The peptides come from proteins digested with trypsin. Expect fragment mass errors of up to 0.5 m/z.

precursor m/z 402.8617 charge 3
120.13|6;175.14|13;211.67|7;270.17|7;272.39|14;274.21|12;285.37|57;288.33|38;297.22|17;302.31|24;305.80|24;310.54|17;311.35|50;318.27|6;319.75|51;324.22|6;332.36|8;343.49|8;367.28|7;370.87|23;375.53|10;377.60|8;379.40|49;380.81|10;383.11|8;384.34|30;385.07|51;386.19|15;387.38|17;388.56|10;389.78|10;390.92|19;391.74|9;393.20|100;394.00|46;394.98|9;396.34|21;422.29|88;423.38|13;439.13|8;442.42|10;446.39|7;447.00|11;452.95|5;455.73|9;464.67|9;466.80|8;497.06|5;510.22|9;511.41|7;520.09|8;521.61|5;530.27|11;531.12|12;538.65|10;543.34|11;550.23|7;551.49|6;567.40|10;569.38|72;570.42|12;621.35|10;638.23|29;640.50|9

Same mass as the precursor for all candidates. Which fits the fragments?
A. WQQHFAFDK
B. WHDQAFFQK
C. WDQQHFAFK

B, peptide WHDQAFFQK. Matching b and y ions: 3 for A, 15 for B and 3 for C.

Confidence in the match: 99%
Identified fragments: y3 422.29; y4 569.38; y4++ 285.37; y5 640.50; y6++ 385.07; y7++ 442.42; b2 324.22; b3 439.13; b4 567.40; b5 638.23; b5++ 319.75; b6++ 393.20; b7++ 466.80; b8++ 531.12; imm(F) 120.13; y3 isotope 423.38; y4 isotope 570.42